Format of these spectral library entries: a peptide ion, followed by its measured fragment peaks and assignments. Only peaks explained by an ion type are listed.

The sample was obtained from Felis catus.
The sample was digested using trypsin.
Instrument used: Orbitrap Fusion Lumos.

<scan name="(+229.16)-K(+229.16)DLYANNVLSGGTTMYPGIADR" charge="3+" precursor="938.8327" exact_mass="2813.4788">
<mzs>175.119 229.093 230.170 268.166 351.731 361.184 408.273 489.805 525.323 531.291 582.344 587.429 611.313 628.341 630.854 639.366 680.389 680.887 688.900 702.453 745.442 745.943 774.382 779.952 788.959 789.458 791.402 808.961 815.539 922.442 950.602 978.597 1023.489 1049.637 1124.532 1125.541 1163.679 1181.556 1238.579 1277.717 1307.600 1325.608 1376.788 1438.691 1439.693</mzs>
<intensities>14 2 4 2 25 3 10 12 12 2 36 3 4 21 9 100 3 4 27 8 9 9 2 3 3 5 8 2 3 7 3 5 6 5 3 3 6 5 14 7 3 27 2 13 19</intensities>
<annotation>"y1" "internal NN" "tag ion" "internal PGI" "b2++" "y3" "b3++" "b4++" "b5++" "y5" "b6++" "b1" "y6-NH3" "y6" "b7-NH3++" "b7++" "b8-NH3++" "b8-NH3++ 13C" "b8++" "b2" "b9++" "b9++ 13C" "y7-NH3" "b10-H2O++" "b10++" "b10++ 13C" "y7" "b11-NH3++" "b3" "y8" "a4" "b4" "y9" "b5" "y10" "y10 13C" "b6" "y11" "y12" "b7" "y13-H2O" "y13" "b8" "y14" "y14 13C"</annotation>
</scan>
Conf.: very high

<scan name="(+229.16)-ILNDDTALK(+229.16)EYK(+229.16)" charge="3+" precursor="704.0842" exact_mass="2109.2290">
<mzs>136.075 230.170 315.259 343.254 376.276 456.338 513.323 539.339 569.862 570.380 655.907 668.381 671.425 685.408 698.078 713.421 721.933 770.936 786.454 800.434 827.956 884.497 901.482 972.522 1085.601</mzs>
<intensities>7 100 22 47 31 28 9 33 10 8 50 18 7 25 15 31 19 12 11 34 23 53 9 11 8</intensities>
<annotation>"immonium Y" "tag ion" "a1" "b1" "y1" "b2" "y4++" "y2" "y5++" "b3" "y7++" "y3" "internal ALK(+229.16)E" "b4" "precursor-H2O+++" "y8++" "b9++" "y9++" "b10++" "b5" "y10++" "y11++" "b6" "b7" "b8"</annotation>
</scan>
Conf.: very high

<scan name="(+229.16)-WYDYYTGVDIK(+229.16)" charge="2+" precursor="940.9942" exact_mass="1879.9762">
<mzs>136.075 159.092 230.170 376.275 388.255 416.248 489.359 579.306 604.385 694.338 760.476 857.400 861.526 992.474 1020.463 1024.587 1178.538 1187.648 1392.625</mzs>
<intensities>8 5 100 36 15 26 57 10 13 74 12 21 13 7 22 14 8 23 25</intensities>
<annotation>"immonium Y" "immonium W" "tag ion" "y1" "a1" "b1" "y2" "b2" "y3" "b3" "y5" "b4" "y6" "a5" "b5" "y7" "b7" "y8" "b9"</annotation>
</scan>
Conf.: very high